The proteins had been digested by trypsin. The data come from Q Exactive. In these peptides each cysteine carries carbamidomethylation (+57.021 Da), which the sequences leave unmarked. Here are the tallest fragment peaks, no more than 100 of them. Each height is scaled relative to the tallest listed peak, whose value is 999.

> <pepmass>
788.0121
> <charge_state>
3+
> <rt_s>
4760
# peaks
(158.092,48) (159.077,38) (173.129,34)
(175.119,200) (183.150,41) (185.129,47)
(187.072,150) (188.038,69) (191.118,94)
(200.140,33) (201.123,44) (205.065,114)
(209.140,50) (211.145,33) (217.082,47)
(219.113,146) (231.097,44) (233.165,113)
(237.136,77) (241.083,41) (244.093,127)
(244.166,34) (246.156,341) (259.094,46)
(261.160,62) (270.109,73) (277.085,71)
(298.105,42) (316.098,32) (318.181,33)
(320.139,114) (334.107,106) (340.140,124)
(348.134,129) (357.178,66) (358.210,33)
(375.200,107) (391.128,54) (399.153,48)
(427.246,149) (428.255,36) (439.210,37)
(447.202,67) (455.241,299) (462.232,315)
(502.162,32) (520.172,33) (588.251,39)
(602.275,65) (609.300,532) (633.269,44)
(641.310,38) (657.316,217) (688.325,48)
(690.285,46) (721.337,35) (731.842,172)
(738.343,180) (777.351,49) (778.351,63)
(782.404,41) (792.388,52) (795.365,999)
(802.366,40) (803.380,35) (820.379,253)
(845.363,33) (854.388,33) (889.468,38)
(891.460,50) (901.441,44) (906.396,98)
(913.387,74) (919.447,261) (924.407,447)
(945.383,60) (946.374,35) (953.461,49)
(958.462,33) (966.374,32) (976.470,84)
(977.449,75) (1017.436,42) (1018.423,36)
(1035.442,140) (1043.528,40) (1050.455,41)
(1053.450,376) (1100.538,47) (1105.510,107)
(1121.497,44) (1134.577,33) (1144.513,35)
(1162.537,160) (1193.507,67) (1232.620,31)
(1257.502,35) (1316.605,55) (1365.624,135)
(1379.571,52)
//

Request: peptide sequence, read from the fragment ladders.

From precursor m/z 788.0121 and charge 3+, the neutral mass comes to 2361.014 Da.

The y ladder begins at 19.018 (water plus a proton) and is read from the C-terminus:
y1 175.119: +156.101 = R
y2 246.156: +71.037 = A
y3 375.200: +129.044 = E
y4 462.232: +87.032 = S
y5 609.300: +147.068 = F
y6 738.343: +129.043 = E
y7 795.365: +57.022 = G
y8 924.407: +129.042 = E
y9 1053.450: +129.043 = E
y11 1257.502: +204.052 = a gap, perhaps G + M(+15.99)
Gap between the last y ion and the whole peptide (MH+): 1104.52 = a gap (residues unknown)

b series | from N-terminus | start H+ (1.007):
b ion 657.316: +656.309 = a gap (residues unknown)
b ion 820.379: +163.063 = Y
b ion 919.447: +99.068 = V
b ion 976.470: +57.023 = G
b ion 1105.510: +129.040 = E
b ion 1162.537: +57.027 = G

Given the precursor mass, the b ion at 1162.537 and the y ion at 1053.450 break bonds that are 147.04 apart: M(+15.99)

From these steps alone: <656.309>YVGEGM(+15.99)EEGEFSEAR.

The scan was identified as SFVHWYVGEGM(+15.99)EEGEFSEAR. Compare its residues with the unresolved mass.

The gap of 656.309 is SFVHW, calculated 656.307.
Calculated mass 2361.001 Da; observed 2361.014 Da.

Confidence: firm
What each peak is:
y1 +R	175.12
y2 +A	246.16
y3 +E	375.20
y4 +S	462.23
y5 +F	609.30
y6 +E	738.34
y7 +G	795.37
y8 +E	924.41
y9 +E	1053.45
y11 +GM(+15.99)	1257.50
b5	657.32
b6 +Y	820.38
b7 +V	919.45
b8 +G	976.47
b9 +E	1105.51
b10 +G	1162.54
y1-17	158.09
y7-18	777.35
y8-18	906.40
y9-18	1035.44
y11-64	1193.51
y13-64	1379.57
b6-18	802.37
b7-18	901.44
b8-18	958.46
b10-18	1144.51
a6	792.39
internal GE-28	159.08
internal GE	187.07
internal GM(+15.99)	205.07
internal VH-28	209.14
internal SE	217.08
internal EE-28	231.10
internal VH	237.14
internal EE-18	241.08
internal GEG	244.09
internal EE	259.09
internal M(+15.99)E	277.09
internal EGM(+15.99)-18	316.10
internal EGM(+15.99)	334.11
internal GEGM(+15.99)	391.13